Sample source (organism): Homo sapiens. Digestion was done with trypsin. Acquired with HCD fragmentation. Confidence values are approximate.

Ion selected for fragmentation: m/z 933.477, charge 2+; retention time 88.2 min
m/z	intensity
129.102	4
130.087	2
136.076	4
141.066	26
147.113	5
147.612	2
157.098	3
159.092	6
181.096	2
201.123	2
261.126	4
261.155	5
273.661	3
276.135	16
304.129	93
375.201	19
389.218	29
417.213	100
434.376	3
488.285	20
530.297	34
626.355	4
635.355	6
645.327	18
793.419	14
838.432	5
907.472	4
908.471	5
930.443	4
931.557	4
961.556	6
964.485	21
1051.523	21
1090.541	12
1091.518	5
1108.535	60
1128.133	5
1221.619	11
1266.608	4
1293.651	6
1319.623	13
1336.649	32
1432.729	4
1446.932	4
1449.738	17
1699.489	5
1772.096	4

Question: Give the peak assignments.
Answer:
417.213  b3
304.129  b2
1108.535  y11
530.297  b4
1336.649  y13
389.218  a3
141.066  b1
1051.523  y10
964.485  y9
488.285  y4
375.201  y3
645.327  b5
1449.738  y14
276.135  a2
793.419  y7
1319.623  y13-17
1090.541  y11-18
1221.619  y12
635.355  y5
261.155  y2
147.113  y1
1091.518  y11-17
129.102  y1-18
136.076  Imm-Y
907.472  y8
1432.729  y14-17
130.087  y1-17

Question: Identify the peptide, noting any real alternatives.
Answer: [Carbamyl]-PYIIDLGSGNGTFLNNK
Estimated probability: 99%